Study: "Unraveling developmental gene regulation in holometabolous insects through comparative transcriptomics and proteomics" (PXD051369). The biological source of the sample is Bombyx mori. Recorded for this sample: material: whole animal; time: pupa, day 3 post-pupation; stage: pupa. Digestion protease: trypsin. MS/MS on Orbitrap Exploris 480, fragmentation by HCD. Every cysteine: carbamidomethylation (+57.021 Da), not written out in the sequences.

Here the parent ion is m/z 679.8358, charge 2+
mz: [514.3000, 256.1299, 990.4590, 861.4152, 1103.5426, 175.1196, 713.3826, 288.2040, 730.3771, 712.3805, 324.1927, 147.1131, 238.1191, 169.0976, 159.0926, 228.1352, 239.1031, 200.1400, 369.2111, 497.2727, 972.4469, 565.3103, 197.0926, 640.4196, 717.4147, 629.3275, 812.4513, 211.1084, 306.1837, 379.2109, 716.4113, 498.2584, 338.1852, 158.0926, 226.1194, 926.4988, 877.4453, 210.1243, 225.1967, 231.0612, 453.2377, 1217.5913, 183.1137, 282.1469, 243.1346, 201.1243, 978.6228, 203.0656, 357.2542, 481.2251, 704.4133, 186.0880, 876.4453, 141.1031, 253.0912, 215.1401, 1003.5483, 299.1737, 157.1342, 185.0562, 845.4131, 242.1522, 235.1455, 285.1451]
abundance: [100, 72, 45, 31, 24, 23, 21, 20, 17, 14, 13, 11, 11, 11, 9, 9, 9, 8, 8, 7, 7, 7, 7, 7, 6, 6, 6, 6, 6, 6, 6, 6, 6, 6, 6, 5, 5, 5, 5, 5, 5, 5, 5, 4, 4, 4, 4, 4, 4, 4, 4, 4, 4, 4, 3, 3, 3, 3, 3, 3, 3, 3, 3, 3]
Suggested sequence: [Acetyl]-VNIEMTDPEIR
Confidence in the match: 0.85
Could also be: something else (prob. 0.15)
Mods: acetylation on the N-terminus
Elemental formula: C57H95N15O21S
Calculated monoisotopic mass: 1357.6548 Da
Error: +1.7 ppm
Share of listed intensity explained: 61%
From protein: Uncharacterized protein (A0A8R1WMI8)
Location: 329-339
Neutral mass: 1357.657 Da
Stretches of unproven order: P8-E9
Ion assignments: y1-NH3 (158.0926) | y1 (175.1196) | int(IE-CO) (215.1401) | a2 (228.1352) | b2-H2O (238.1191) | b2-NH3 (239.1031) | int(IE) (243.1346) | b2 (256.1299) | y2 (288.2040) | b3 (369.2111) | y4-NH3 (497.2727) | b4 (498.2584) | y4 (514.3000) | y5 (629.3275) | y6 (730.3771) | y7 (861.4152) | y8-H2O (972.4469) | y8 (990.4590) | y9 (1103.5426) | y10 (1217.5913)